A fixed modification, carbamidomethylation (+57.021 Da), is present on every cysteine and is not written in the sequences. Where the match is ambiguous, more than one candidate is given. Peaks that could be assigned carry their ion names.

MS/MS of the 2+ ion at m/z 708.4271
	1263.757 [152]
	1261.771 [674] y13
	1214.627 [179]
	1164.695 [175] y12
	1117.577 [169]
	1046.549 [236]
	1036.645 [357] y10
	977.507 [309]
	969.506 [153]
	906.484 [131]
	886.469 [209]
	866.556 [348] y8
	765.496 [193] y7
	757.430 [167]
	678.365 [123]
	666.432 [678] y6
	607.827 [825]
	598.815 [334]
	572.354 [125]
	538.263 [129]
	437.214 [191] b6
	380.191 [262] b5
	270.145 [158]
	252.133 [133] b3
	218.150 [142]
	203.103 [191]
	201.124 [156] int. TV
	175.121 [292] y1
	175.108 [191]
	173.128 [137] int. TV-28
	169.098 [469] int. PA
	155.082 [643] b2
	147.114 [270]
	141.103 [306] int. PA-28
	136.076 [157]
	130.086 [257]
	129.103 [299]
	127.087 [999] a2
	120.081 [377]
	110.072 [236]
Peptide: GPPGAGLTVPPALLR
Certainty: 99%
PTMs: none; Calculated mass: 1414.8296 Da; Precursor error: +7.1 ppm; Bonds covered: 8 of 14; Precursor neutral mass: 1414.840 Da; Order not fixed by the main ion series: G1-P2, G4-A5, P10-L14

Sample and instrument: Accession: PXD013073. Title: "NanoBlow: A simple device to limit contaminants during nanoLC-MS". Sample from Mus musculus. Sample conditions: material: brain tryptic digest; dose: 100 ng peptide injected. Peptides were generated by digestion with trypsin. Instrument = Q Exactive; fragmentation = HCD.